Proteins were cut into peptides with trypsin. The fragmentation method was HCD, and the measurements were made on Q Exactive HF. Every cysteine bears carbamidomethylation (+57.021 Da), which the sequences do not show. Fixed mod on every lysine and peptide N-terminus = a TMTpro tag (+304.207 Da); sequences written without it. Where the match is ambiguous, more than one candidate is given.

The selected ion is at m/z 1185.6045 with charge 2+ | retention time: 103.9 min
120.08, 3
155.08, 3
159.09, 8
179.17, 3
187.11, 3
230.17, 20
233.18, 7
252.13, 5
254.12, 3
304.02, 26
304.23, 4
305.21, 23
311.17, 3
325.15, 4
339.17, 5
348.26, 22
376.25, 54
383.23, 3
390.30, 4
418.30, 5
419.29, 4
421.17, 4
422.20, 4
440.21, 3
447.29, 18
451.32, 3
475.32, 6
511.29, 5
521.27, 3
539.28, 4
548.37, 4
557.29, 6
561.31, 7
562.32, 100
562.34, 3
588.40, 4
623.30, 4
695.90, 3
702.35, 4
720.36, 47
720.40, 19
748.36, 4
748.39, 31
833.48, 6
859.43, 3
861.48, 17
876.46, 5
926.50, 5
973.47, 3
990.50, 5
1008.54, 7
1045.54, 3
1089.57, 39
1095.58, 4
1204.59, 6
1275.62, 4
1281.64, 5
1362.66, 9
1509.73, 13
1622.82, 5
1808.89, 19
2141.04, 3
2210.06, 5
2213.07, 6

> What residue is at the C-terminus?
The residue is tyrosine (Y).

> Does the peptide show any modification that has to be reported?
None.

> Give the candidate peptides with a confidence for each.
AADWLFSADVNRPPGSTVY (0.99)

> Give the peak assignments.
120.08 (F immonium), 155.08 (int. PG), 159.09 (W immonium), 252.13 (int. PPG), 305.21 (intact tag), 339.17 (int. PPGS), 348.26 (a1), 376.25 (b1), 419.29 (a2), 421.17 (int. FSAD), 440.21 (int. PPGST), 447.29 (b2), 539.28 (int. PPGSTV), 562.32 (b3), 623.30 (y6), 702.35 (y7-H2O), 720.36 (y7), 720.40 (a4), 748.39 (b4), 833.48 (a5), 859.43 (y8-NH3), 861.48 (b5), 876.46 (y8), 973.47 (y9-NH3), 990.50 (y9), 1008.54 (b6), 1045.54 (b17++), 1089.57 (y10), 1095.58 (b7), 1204.59 (y11), 1275.62 (y12), 1281.64 (b9), 1362.66 (y13), 1509.73 (y14), 1622.82 (y15), 1808.89 (y16)